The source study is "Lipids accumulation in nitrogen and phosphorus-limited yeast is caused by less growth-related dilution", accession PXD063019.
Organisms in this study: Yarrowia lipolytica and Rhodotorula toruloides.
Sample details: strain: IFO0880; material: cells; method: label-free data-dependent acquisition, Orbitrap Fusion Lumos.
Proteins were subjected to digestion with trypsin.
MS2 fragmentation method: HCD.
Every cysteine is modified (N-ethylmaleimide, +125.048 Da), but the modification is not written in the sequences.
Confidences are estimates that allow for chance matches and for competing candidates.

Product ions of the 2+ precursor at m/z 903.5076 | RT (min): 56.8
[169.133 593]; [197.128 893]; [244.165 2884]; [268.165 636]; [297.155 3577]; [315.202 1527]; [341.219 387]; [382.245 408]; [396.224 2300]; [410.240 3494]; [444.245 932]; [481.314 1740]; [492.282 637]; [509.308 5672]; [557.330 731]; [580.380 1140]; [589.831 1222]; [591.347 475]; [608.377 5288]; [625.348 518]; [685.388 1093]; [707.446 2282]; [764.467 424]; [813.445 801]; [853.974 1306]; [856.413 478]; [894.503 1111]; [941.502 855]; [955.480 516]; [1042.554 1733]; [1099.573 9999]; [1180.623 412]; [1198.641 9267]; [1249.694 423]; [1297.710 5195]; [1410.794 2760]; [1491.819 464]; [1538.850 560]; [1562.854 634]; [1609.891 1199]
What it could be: {"VPAQLVVGTQQGALEAPK": "99%"}
Error: -2.2 ppm; Backbone bonds with an ion: 15 of 17; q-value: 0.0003; From protein: Uncharacterized protein (FGENESH: predicted gene_1.135, A0A0K3C3Z9); Order not shown by the fragments: G12-A13, P17-K18
Peak assignments:
y(2): 244.165
y(3): 315.202
y(4): 444.245
y(5): 557.330
y(7): 685.388
y(8): 813.445
y(9): 941.502
y(10): 1042.554
y(11): 1099.573
y(12): 1198.641
y(13): 1297.710
y(14): 1410.794
y(15): 1538.850
y(16): 1609.891
y(17)++: 853.974
b(2): 197.128
b(3): 268.165
b(4): 396.224
b(5): 509.308
b(6): 608.377
b(7): 707.446
b(8): 764.467
b(13): 1249.694
b(15): 1491.819
b(16): 1562.854
y(12)-H2O: 1180.623
b(5)-NH3: 492.282
b(6)-NH3: 591.347
a(2): 169.133
a(5): 481.314
a(6): 580.380
parent-H2O++: 894.503
int PAQ: 297.155
int QLV: 341.219
int PAQL: 410.240